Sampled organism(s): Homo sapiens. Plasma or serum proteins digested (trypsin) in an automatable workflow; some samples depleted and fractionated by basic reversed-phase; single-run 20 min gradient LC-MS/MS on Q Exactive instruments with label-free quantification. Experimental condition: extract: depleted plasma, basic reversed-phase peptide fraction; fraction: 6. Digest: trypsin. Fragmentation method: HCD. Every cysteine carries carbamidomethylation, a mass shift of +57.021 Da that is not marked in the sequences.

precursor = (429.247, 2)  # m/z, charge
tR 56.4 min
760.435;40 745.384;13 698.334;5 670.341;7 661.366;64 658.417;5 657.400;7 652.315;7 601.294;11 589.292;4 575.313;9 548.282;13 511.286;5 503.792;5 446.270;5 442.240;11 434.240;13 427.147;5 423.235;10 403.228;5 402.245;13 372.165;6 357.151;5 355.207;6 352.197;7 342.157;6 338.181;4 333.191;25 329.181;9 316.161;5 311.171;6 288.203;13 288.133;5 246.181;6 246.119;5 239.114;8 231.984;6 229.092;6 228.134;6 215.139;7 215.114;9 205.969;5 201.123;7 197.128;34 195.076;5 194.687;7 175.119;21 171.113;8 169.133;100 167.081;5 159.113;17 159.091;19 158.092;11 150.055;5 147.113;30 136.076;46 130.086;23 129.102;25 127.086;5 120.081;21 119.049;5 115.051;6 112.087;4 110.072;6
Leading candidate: PVLNTWK [firm]
Molecular formula: C41H64N10O10 | Explained intensity: 50% | Cleavages seen: 6 of 6 | Protein match: Adhesion G protein-coupled receptor F5 (ADGRF5, Q8IZF2) | Protein positions: 806-812 | Taxon: Homo sapiens | Residues whose order the peaks leave open: none
Peaks accounted for:
147.113  y1+
333.191  y2+
434.240  y3+
548.282  y4+
661.366  y5+
760.435  y6+
197.128  b2+
129.102  y1-H2O+
130.086  y1-NH3+
169.133  a2+
228.134  int. LN
288.133  int. TW
311.171  int. LNT-H2O
329.181  int. LNT
159.091  imm(W)